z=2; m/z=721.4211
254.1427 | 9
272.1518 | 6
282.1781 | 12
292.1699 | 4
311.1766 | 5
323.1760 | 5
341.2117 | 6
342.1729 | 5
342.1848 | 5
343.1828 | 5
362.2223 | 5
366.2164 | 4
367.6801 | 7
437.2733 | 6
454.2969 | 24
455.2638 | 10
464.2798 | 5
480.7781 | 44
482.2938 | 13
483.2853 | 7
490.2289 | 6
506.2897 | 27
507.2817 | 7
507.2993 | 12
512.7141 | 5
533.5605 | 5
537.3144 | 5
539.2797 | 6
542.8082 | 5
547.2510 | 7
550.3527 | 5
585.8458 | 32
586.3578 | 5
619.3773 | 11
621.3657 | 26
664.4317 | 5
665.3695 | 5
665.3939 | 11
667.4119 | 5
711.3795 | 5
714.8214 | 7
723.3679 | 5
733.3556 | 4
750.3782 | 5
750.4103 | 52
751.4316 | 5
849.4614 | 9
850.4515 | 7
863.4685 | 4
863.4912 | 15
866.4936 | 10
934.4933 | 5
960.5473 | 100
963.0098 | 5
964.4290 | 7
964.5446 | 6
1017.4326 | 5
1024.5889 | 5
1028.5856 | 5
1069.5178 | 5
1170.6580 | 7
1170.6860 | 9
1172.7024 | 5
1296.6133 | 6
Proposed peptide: LSAPLPIMLPVYK (high, 99%)
Bond coverage: 8 of 12
Cleavage: one end was not made by the enzyme
Residues the ladder does not order: L1-S2, P10-K13
Assigned peaks:
254.1427 | 9 b(3)-H2O
272.1518 | 6 unknown
282.1781 | 12 internal APL
292.1699 | 4 unknown
311.1766 | 5 unknown
323.1760 | 5 unknown
341.2117 | 6 unknown
342.1729 | 5 unknown
342.1848 | 5 unknown
343.1828 | 5 unknown
362.2223 | 5 unknown
366.2164 | 4 unknown
367.6801 | 7 unknown
437.2733 | 6 unknown
454.2969 | 24 a(5)
455.2638 | 10 internal LPIM
464.2798 | 5 b(5)-H2O
480.7781 | 44 y(8)++
482.2938 | 13 b(5)
483.2853 | 7 unknown
490.2289 | 6 unknown
506.2897 | 27 y(4)
507.2817 | 7 unknown
507.2993 | 12 unknown
512.7141 | 5 unknown
533.5605 | 5 unknown
537.3144 | 5 y(9)++
539.2797 | 6 unknown
542.8082 | 5 unknown
547.2510 | 7 unknown
550.3527 | 5 unknown
585.8458 | 32 y(10)++
586.3578 | 5 unknown
619.3773 | 11 y(5)
621.3657 | 26 y(11)++
664.4317 | 5 unknown
665.3695 | 5 unknown
665.3939 | 11 internal PLPIML
667.4119 | 5 unknown
711.3795 | 5 unknown
714.8214 | 7 unknown
723.3679 | 5 unknown
733.3556 | 4 unknown
750.3782 | 5 unknown
750.4103 | 52 y(6)
751.4316 | 5 unknown
849.4614 | 9 unknown
850.4515 | 7 unknown
863.4685 | 4 unknown
863.4912 | 15 y(7)
866.4936 | 10 unknown
934.4933 | 5 unknown
960.5473 | 100 y(8)
963.0098 | 5 unknown
964.4290 | 7 unknown
964.5446 | 6 unknown
1017.4326 | 5 unknown
1024.5889 | 5 unknown
1028.5856 | 5 unknown
1069.5178 | 5 unknown
1170.6580 | 7 unknown
1170.6860 | 9 y(10)
1172.7024 | 5 unknown
1296.6133 | 6 unknown

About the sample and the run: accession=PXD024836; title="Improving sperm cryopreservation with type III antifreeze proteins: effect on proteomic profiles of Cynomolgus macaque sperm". Experimental condition: organism: Macaca fascicularis; material: sperm. Protease: trypsin. What were the spectra measured on? timsTOF Pro.